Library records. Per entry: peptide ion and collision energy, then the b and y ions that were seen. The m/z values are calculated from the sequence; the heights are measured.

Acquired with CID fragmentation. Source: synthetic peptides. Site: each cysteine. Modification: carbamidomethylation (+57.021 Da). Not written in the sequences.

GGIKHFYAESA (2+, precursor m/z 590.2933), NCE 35
177.09/4 <y2>,228.13/1 <b3>,306.13/3 <y3>,377.17/3 <y4>,402.21/4 <b7^2>,437.73/9 <b8^2>,
476.73/6 <y8^2>,493.29/16 <b5>,502.25/100 <b9^2>,533.27/4 <y9^2>,540.23/9 <y5>,545.77/96 <b10^2>,
561.78/2 <y10^2>,640.36/16 <b6>,687.30/3 <y6>,803.42/25 <b7>,824.36/5 <y7>,874.46/25 <b8>,
952.45/3 <y8>,1003.50/19 <b9>

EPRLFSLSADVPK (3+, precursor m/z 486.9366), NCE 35
172.12/3 <y3^2>,244.17/10 <y2>,265.15/8 <y5^2>,308.67/21 <y6^2>,343.23/8 <y3>,365.70/33 <b6^2>,
408.73/15 <y8^2>,422.24/33 <b7^2>,458.26/33 <y4>,465.76/15 <b8^2>,482.26/5 <y9^2>,501.27/5 <b9^2>,
529.30/38 <y5>,608.32/15 <b11^2>,616.33/100 <y6>,616.85/36 <y11^2>,643.36/5 <b5>,729.41/13 <y7>,
730.39/8 <b6>,816.45/5 <y8>

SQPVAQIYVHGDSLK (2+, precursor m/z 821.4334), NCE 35
347.23/3 <y3>,483.26/2 <b5>,519.28/5 <y5>,611.31/1 <b6>,615.83/4 <y11^2>,656.34/9 <y6>,
713.89/100 <y13^2>,724.40/4 <b7>,755.40/6 <y7>,777.92/1 <y14^2>,918.47/14 <y8>,986.53/3 <b9>,
1031.55/8 <y9>,1123.59/3 <b10>,1159.61/6 <y10>,1230.65/9 <y11>,1295.64/3 <b12>,1426.77/9 <y13>

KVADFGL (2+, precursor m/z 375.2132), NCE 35
132.10/19 <y1>,189.12/26 <y2>,228.17/10 <b2>,299.21/26 <b3>,309.67/8 <b6^2>,336.19/18 <y3>,
414.23/20 <b4>,451.22/26 <y4>,522.26/22 <y5>,561.30/39 <b5>,618.32/100 <b6>,621.32/1 <y6>

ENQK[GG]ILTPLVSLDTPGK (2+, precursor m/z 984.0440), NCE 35
301.19/6 <y3>,372.15/1 <b3>,402.23/9 <y4>,517.26/3 <y5>,564.32/1 <y11^2>,614.29/3 <b4>,
625.86/1 <b10^2>,630.35/4 <y6>,717.38/31 <y7>,725.92/3 <b12^2>,727.37/8 <b5>,783.43/1 <b13^2>,
798.47/7 <y14^2>,816.45/6 <y8>,840.46/12 <b6>,862.50/5 <y15^2>,910.99/1 <b16^2>,919.52/5 <y16^2>,
929.53/2 <y9>,941.51/25 <b7>,1026.58/100 <y10>,1127.63/70 <y11>,1151.64/2 <b9>,1240.71/76 <y12>,
1250.71/10 <b10>,1337.74/2 <b11>,1353.80/33 <y13>,1450.83/2 <b12>,1565.85/5 <b13>,1595.94/3 <y14>,
1666.90/9 <b14>

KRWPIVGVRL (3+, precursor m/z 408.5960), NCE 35
132.10/26 <y1>,143.11/1 <b2^2>,222.65/2 <y4^2>,272.18/15 <y5^2>,284.67/9 <b4^2>,288.20/4 <y2>,
328.73/8 <y6^2>,341.21/48 <b5^2>,377.25/65 <y7^2>,387.27/11 <y3>,390.75/45 <b6^2>,419.26/1 <b7^2>,
444.29/94 <y4>,468.79/4 <b8^2>,470.29/4 <y8^2>,471.28/4 <b3>,543.36/100 <y5>,546.84/28 <b9^2>,
548.34/12 <y9^2>,568.34/2 <b4>,656.45/3 <y6>,681.42/6 <b5>

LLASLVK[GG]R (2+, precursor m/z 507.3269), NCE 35
175.12/11 <y1>,227.18/26 <b2>,298.21/10 <b3>,315.21/2 <y4^2>,358.72/2 <y5^2>,385.24/14 <b4>,
394.24/24 <y6^2>,417.26/18 <y2>,420.27/2 <b7^2>,450.78/43 <y7^2>,498.33/100 <b5>,516.33/34 <y3>,
597.40/6 <b6>,629.41/18 <y4>,716.44/28 <y5>,787.48/66 <y6>,839.53/10 <b7>,900.56/7 <y7>

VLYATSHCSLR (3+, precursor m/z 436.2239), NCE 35
213.16/8 <b2>,336.67/1 <y5^2>,466.72/4 <b8^2>,548.31/100 <b5>,604.30/7 <y10^2>